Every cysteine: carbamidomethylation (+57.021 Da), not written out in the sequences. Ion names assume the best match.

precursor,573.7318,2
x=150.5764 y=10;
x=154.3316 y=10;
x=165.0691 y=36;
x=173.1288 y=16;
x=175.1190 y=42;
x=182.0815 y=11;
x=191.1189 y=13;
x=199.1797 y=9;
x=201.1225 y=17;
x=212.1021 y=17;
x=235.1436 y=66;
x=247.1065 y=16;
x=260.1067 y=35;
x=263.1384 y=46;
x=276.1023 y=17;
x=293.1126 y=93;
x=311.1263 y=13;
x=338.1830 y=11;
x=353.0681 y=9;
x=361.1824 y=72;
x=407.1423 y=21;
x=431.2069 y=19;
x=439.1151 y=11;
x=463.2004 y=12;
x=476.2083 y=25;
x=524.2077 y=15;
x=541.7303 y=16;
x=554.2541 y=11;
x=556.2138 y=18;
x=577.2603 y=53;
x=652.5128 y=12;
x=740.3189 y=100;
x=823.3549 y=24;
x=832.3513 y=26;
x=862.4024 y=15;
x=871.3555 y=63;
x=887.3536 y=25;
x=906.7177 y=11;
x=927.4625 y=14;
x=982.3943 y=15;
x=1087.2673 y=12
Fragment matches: y1 = 175.1190, y3 = 361.1824, y4 = 476.2083, y5 = 577.2603, y6 = 740.3189, y7 = 871.3555, b2 = 276.1023, b3 = 407.1423, y8-NH3 = 982.3943, b2-CH4SO = 212.1021, p-CH4SO(2+) = 541.7303
Candidates, best first:
1. M[Oxidation]QMYTDGER - high
2. MQM[Oxidation]YTDGER - very low
Formula: C45H71N13O18S2; Monoisotopic mass: 1145.4481 Da; Precursor error: +0.8 ppm; Protein: Uncharacterized protein aq_545 (aq_545, O66822); Measured neutral mass: 1145.449 Da

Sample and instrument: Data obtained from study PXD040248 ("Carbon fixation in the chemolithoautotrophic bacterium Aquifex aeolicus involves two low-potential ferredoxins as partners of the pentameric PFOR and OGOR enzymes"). Sampled organism(s): Aquifex aeolicus. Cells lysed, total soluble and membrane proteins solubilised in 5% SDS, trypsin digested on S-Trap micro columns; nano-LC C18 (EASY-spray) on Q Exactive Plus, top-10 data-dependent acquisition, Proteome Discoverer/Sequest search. Protease: trypsin. The experiment used HCD for fragmentation.